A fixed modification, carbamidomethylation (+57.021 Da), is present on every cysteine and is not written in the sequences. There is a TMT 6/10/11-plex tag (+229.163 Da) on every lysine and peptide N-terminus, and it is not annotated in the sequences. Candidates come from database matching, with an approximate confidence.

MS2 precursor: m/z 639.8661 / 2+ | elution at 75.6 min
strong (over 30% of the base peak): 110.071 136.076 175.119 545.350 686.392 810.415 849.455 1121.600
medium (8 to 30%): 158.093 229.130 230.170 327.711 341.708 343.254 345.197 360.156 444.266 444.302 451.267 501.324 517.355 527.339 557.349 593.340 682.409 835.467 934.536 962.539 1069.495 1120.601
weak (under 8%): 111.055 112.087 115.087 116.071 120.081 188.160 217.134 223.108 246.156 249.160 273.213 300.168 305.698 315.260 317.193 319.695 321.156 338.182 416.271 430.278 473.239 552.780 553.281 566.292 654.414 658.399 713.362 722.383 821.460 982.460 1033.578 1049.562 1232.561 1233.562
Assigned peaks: 175.119 y1 +R, 246.156 y2 +A, 317.193 y3 +A, 430.278 y4 +I, 593.340 y5 +Y, 722.383 y6 +E, 835.467 y7 +I, 934.536 y8 +V, 345.197 b1 +D, 444.266 b2 +V, 557.349 b3 +I, 686.392 b4 +E, 849.455 b5 +Y, 962.539 b6 +I, 1033.578 b7 +A, 158.093 y1-NH3, 229.130 y2-NH3, 300.168 y3-NH3, 416.271 a2, 658.399 a4, 821.460 a5, 112.087 Imm-R-NH3, 136.076 Imm-Y, 230.170 intact tag
Top hit: DVIEYIAAR, confident
Modified residues: only the fixed ones; Elemental formula: C55[13C]4H96N13[15N]O17; Calculated monoisotopic mass: 1277.7182 Da; Error: -0.5 ppm; Intensity explained: 44%; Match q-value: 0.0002; Neutral mass: 1277.718 Da
Probable co-eluting peptide: LTTHYSGDPFDLYR, 3+, precursor 638.66. Ions: 338.182 y2, 444.302 b2, 451.267 y3, 545.350 b3, 566.292 y4, 682.409 b4, 713.362 y5, 810.415 y6, 982.460 y8, 1069.495 y9, 1232.561 y10

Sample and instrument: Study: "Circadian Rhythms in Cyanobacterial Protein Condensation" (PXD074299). In terms of species, the sample is from Synechococcus elongatus PCC 7942 = FACHB-805. Sample details: strain: PCC 7942; time: dawn; extract: soluble supernatant fraction. Protease for the digest: trypsin. These are HCD spectra acquired on Orbitrap Fusion Lumos.